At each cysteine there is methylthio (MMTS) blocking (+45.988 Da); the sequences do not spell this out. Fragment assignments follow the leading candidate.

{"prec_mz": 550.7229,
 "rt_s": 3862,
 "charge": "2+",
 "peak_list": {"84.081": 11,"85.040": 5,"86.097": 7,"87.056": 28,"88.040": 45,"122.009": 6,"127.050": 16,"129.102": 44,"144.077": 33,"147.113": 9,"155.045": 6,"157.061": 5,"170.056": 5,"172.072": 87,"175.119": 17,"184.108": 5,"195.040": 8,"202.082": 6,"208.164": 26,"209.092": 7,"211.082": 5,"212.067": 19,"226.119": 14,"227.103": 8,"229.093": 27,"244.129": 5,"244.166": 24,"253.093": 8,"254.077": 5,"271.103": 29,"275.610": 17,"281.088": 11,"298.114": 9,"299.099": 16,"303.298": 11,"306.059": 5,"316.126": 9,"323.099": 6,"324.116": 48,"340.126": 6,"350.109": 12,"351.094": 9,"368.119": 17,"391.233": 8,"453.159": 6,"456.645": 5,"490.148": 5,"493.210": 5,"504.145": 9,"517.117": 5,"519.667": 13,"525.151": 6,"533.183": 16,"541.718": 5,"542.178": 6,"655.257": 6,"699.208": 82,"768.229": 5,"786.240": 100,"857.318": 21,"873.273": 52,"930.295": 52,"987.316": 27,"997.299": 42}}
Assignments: 147.113 (y1), 244.166 (y2), 391.233 (y3), 655.257 (y5), 857.318 (y7), 493.210 (y8 2+), 244.129 (b2), 129.102 (y1-H2O), 226.119 (b2-H2O), 227.103 (b2-NH3), 88.040 (a1), 541.718 (parent-H2O 2+), 84.081 (imm(K-NH3))
Hits:
1) DKSDCDFPK - 90%
PTMs: only the fixed ones
Theoretical neutral mass: 1099.4314 Da
Share of listed intensity explained: 18%
Backbone bonds with an ion: 6 of 8
Source protein: Ankyrin repeat domain-containing protein 11 (Ankrd11, E9Q4F7)
Protein's organism: Mus musculus
Measured neutral mass: 1099.431 Da
Looks chimeric with: NGGSSCPECR (2+, m/z 551.18): 172.072 (b2), 175.119 (y1), 229.093 (b3), 316.126 (b4), 324.116 (y2), 453.159 (y3), 699.208 (y5), 786.240 (y6), 873.273 (y7), 930.295 (y8), 987.316 (y9)

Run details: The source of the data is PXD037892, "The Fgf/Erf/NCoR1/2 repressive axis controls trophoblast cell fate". In terms of species, the sample is from Mus musculus. The sample: strain: TSGFP trophoblast stem cell line; material: trophoblast stem cells; genotype: Tbl1x-3xFlag overexpression; treatment: PD0325901; dose: 3 µM; extract: anti-FLAG co-immunoprecipitation of nuclear extract, on-bead digest; method: Q Exactive HF. Peptides were produced with trypsin as the protease. Fragmentation: HCD.